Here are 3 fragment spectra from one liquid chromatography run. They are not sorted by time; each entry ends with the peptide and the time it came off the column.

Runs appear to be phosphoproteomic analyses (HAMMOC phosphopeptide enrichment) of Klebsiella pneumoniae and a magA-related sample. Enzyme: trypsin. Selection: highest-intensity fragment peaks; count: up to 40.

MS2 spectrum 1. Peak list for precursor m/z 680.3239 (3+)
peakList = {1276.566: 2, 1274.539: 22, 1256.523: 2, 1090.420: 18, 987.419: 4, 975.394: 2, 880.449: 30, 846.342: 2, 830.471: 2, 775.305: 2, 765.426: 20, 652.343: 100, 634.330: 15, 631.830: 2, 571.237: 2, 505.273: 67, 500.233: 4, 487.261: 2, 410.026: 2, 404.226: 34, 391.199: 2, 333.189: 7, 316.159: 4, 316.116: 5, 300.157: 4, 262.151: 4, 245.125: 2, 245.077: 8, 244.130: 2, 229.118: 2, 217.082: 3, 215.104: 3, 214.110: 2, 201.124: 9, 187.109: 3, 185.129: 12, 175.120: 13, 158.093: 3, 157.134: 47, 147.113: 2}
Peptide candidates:
1) AIDEAKDEDTADIFTAASR 99%
Assignments: 157.134 is a2, 158.093 is y1-NH3, 175.120 is y1, 185.129 is b2, 201.124 is int. ID-CO, 217.082 is int. DT, 229.118 is int. ID, 244.130 is int. KD, 245.077 is int. DE, 245.125 is y2-NH3, 262.151 is y2, 300.157 is b3, 316.116 is int. DEA, 316.159 is y3-NH3, 333.189 is y3, 391.199 is int. FTAA, 404.226 is y4, 487.261 is y5-H2O, 500.233 is b5, 505.273 is y5, 634.330 is y6-H2O, 652.343 is y6, 765.426 is y7, 880.449 is y8, 987.419 is b9, 1256.523 is b12-H2O, 1274.539 is b12
tR = 48.7 min

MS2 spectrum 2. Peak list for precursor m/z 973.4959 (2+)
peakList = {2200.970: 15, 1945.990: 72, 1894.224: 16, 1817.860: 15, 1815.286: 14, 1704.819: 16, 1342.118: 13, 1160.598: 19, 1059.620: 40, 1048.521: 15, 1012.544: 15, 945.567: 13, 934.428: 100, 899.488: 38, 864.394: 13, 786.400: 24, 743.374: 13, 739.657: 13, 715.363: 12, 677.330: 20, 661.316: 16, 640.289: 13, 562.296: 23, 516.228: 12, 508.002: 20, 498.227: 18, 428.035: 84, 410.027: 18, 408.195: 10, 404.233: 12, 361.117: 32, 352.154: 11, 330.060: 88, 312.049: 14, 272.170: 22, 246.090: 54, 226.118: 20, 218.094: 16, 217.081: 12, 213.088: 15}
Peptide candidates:
1) KLTDDAAALLAADDASWAK 99%
Assignments: 404.233 is y3, 562.296 is y5, 677.330 is y6, 715.363 is b7, 786.400 is b8, 899.488 is b9, 934.428 is y9, 1160.598 is y11, 1704.819 is y17, 1817.860 is y18, 1945.990 is precursor
tR = 62.4 min

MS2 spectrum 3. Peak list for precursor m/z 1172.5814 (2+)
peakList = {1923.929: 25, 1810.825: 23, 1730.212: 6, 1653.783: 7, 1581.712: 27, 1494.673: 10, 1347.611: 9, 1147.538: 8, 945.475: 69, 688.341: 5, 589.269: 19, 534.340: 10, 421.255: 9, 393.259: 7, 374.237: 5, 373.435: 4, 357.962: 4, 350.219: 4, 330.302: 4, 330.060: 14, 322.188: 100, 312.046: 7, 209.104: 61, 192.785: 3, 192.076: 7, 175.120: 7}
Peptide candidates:
1) AHLVLSAASFAESDGTVVNNEGR 99%
Assignments: 175.120 is y1, 209.104 is b2, 322.188 is b3, 350.219 is int. HLV, 393.259 is a4, 421.255 is b4, 534.340 is b5, 589.269 is y5, 688.341 is y6, 945.475 is y9, 1147.538 is y11, 1347.611 is y13, 1494.673 is y14, 1581.712 is y15, 1810.825 is y18, 1923.929 is y19
tR = 53.1 min